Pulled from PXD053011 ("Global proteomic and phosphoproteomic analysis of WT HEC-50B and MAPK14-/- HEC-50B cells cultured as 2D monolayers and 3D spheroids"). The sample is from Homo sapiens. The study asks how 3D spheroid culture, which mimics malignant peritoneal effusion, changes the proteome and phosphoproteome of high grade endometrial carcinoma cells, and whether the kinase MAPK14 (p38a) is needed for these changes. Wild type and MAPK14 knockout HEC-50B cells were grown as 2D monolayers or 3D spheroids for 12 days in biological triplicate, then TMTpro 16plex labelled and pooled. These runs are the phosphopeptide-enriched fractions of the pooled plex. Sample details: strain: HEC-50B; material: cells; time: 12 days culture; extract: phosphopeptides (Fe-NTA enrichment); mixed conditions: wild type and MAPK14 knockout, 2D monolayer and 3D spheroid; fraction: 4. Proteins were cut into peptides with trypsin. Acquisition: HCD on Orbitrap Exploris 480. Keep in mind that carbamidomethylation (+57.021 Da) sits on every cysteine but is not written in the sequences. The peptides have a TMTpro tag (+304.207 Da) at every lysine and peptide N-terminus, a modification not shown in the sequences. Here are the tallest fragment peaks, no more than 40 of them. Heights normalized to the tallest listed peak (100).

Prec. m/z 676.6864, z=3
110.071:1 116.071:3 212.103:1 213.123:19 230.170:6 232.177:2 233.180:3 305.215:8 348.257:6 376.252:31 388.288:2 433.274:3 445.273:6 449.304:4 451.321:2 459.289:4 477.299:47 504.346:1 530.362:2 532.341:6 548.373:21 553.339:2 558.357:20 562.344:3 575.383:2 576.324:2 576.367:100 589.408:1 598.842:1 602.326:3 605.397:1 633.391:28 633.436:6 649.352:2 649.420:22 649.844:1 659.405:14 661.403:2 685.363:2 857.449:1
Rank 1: GT(+79.97)PMKPNTQATPP (confidence 70%); GTPMKPNTQAT(+79.97)PP (confidence 15%)
Protein match: Intercellular adhesion molecule 1 (ICAM1, P05362) | Residues: 520-532 | Taxon: Homo sapiens | Measured neutral mass: 2027.037 Da
Matched peaks, taking the likeliest candidate:
116.071  y1
213.123  y2
305.215  cleaved tag
445.273  b2-H3PO4
553.339  b5-H3PO4++
602.326  b5++